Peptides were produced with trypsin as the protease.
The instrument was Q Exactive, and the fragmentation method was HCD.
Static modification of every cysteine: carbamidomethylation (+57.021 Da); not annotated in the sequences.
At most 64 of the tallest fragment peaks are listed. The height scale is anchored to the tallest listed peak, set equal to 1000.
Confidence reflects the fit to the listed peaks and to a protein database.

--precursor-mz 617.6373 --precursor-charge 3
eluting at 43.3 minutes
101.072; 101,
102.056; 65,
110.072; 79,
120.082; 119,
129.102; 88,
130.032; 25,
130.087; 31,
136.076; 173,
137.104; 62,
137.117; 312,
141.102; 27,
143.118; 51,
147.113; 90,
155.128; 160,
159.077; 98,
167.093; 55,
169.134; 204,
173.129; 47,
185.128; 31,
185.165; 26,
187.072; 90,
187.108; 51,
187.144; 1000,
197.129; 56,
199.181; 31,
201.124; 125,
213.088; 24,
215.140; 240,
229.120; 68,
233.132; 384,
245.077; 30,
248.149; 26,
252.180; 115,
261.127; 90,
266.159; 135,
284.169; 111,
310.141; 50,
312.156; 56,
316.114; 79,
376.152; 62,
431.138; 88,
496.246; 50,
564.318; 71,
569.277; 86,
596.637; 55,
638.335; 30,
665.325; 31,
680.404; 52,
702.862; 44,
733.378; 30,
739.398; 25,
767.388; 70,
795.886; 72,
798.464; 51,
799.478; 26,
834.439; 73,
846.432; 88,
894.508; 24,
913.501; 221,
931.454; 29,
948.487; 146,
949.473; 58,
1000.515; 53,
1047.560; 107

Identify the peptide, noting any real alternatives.
M(ox)LDAEDIVNTAR(+10)PDEK(+8) (0.99)

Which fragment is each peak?
mz,ion
102.056,imm. E
137.117,y1-H2O
155.128,y1
197.129,b2-CH4SO
233.132,a2
261.127,b2
266.159,y2-H2O
284.169,y2
312.156,b3-CH4SO
316.114,int. DAE
376.152,b3
431.138,int. DAED
496.246,y4
638.335,y11++
702.862,y12++
795.886,y14++
834.439,y7
931.454,y8-NH3
948.487,y8
1047.560,y9

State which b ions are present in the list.
b2 and b3.